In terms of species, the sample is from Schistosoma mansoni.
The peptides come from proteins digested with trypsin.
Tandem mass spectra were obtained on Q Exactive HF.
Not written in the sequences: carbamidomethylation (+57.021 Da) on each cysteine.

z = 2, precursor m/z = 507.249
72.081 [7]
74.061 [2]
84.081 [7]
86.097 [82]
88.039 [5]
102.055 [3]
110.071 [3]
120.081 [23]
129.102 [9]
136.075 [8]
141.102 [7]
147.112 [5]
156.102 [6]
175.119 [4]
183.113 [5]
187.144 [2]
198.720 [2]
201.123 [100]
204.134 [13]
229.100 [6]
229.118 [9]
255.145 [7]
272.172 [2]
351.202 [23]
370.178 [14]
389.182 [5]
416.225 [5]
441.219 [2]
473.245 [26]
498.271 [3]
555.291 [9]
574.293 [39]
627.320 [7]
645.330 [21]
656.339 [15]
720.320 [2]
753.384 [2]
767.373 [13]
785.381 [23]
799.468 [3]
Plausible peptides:
1. DIETGFFGK 99%
Mods: none
Intensity explained: 65%
Cleavages seen: 7 of 8
Stretches of unproven order: D1-I2
Marked peaks:
- imm(T), 74.061
- imm(K-NH3), 84.081
- imm(L/I), 86.097
- a1, 88.039
- imm(E), 102.055
- imm(F), 120.081
- y1-H2O, 129.102
- y1, 147.112
- a2, 201.123
- y2, 204.134
- b2, 229.118
- y3, 351.202
- y8-NH3++, 441.219
- y4, 498.271
- y5, 555.291
- y6, 656.339
- y7-H2O, 767.373
- y7, 785.381